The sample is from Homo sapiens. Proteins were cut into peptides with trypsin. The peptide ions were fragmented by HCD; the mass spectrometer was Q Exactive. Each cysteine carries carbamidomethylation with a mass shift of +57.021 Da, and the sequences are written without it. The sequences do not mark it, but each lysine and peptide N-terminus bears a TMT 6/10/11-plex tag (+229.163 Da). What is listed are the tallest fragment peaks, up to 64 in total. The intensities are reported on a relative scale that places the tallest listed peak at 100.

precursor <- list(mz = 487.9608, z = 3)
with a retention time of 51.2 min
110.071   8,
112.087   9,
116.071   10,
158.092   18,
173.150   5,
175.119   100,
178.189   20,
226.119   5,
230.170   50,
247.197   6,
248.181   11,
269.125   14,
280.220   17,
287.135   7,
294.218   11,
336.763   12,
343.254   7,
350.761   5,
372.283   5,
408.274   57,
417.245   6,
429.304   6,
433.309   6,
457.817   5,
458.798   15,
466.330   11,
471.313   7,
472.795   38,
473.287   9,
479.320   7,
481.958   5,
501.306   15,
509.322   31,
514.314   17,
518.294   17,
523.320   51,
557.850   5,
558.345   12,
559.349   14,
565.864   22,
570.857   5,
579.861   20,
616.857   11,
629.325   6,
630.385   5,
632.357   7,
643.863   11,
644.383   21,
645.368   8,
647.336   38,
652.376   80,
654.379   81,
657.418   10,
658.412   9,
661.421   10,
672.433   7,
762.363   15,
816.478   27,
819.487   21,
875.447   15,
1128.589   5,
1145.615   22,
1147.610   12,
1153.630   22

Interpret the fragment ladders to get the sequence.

For the precursor at m/z 487.9608 in charge state 3+, the neutral mass is 1460.861 Da.

Here is the y series, read from the C-terminus and starting from water plus a proton (19.018):
y1 175.119: +156.101 = R
y3 417.245: +242.126 = a gap that fits E + L/I (order open)
y4 518.294: +101.049 = T
y5 647.336: +129.042 = E
y6 762.363: +115.027 = D
y7 875.447: +113.084 = L/I
How far from the last y ion to MH+? 586.42 = K(+229.16) with the terminal +229.16

That gives KLDET[242.126 Da]R; these steps do not settle the rest. L is written for L/I.

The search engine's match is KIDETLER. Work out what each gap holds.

242.126 Da is LE, whose residues add up to 242.127.
Peptide mass: 1460.860 Da (calculated).

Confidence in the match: 99%
Identified fragments: immonium R-NH3 112.087; y1-NH3 158.092; y1 175.119; cleaved tag 230.170; y2-NH3 287.135; b1++ 294.218; b2++ 350.761; b3++ 408.274; y3 417.245; b4++ 472.795; precursor-H2O+++ 481.958; b5-H2O++ 514.314; y4 518.294; b5++ 523.320; b6-H2O++ 570.857; b6++ 579.861; y5-H2O 629.325; b7++ 644.383; y5 647.336; y6 762.363; y7 875.447